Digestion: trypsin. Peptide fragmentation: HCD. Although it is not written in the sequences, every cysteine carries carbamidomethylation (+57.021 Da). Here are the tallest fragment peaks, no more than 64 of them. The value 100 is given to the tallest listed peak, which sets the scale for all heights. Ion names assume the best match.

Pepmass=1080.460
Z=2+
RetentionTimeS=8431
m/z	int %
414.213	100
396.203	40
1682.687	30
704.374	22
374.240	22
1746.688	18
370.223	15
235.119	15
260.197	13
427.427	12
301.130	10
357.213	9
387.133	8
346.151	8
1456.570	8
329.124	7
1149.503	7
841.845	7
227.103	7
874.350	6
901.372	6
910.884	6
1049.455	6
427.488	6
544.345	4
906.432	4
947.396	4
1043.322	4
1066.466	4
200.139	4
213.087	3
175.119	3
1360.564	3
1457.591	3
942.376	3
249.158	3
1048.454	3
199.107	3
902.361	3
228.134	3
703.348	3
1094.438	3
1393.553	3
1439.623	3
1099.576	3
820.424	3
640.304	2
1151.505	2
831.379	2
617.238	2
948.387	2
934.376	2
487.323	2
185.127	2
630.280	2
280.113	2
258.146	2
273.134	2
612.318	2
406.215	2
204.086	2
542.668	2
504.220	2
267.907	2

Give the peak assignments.
414.213 b3, 396.203 b3-H2O, 1682.687 y14-CH4SO, 704.374 y6, 374.240 y3, 1746.688 y14, 235.119 int(HP), 260.197 y2, 301.130 int(YH), 357.213 y3-NH3, 387.133 int(PEC), 1149.503 y10-CH4SO, 227.103 int(PE), 544.345 y5, 906.432 y8, 947.396 b7, 1066.466 y9, 200.139 int(LN-CO), 1360.564 y11, 942.376 y15++, 249.158 a2, 1048.454 y9-H2O, 199.107 int(PE-CO), 228.134 int(LN), 1094.438 b8, 640.304 b5, 487.323 y4, 273.134 int(YH-CO)

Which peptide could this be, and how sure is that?
LYHPECFM(+15.99)CSDCGLNLK (prob. 99%)